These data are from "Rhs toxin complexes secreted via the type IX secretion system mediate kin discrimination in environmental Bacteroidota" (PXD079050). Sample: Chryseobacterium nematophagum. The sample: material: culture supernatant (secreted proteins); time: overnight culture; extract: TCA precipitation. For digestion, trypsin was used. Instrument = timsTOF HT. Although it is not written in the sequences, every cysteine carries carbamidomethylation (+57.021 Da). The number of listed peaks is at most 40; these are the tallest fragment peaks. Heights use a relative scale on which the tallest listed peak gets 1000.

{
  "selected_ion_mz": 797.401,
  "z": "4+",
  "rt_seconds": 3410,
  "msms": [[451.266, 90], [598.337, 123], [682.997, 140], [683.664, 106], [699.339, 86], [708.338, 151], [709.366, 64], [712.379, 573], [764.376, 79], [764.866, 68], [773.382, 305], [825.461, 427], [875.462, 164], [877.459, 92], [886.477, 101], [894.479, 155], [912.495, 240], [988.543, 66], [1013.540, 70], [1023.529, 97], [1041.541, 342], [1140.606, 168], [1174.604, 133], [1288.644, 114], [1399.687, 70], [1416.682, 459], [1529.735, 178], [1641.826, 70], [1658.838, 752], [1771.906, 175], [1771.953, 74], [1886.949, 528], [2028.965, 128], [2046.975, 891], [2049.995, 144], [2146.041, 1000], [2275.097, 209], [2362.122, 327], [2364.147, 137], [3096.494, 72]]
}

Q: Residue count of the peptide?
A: 27 amino acid residues.

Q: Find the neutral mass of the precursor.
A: 3185.575 Da, found by subtracting 1.00728 from the m/z and multiplying the difference by 4.

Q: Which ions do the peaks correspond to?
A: 875.462 [y7] | 988.543 [y8] | 1174.604 [y10] | 1288.644 [y11] | 773.382 [y13++] | 1658.838 [y14] | 1771.906 [y15] | 886.477 [y15++] | 1886.949 [y16] | 2046.975 [y17] | 682.997 [y17+++] | 2146.041 [y18] | 2275.097 [y19] | 2362.122 [y20] | 451.266 [b4] | 598.337 [b5] | 712.379 [b6] | 825.461 [b7] | 912.495 [b8] | 1041.541 [b9] | 1140.606 [b10] | 708.338 [b12++] | 764.866 [b13++] | 1641.826 [b14] | 1399.687 [y12-H2O] | 764.376 [y13-H2O++] | 877.459 [y15-H2O++] | 2028.965 [y17-H2O] | 1416.682 [y24-NH3++] | 894.479 [b8-H2O] | 1023.529 [b9-H2O] | 699.339 [b12-H2O++] | 1013.540 [a9]

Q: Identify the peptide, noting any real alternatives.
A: VHTLFNISEVCDILQENGELTENEVKR
Probability correct: 0.98
Other candidates: -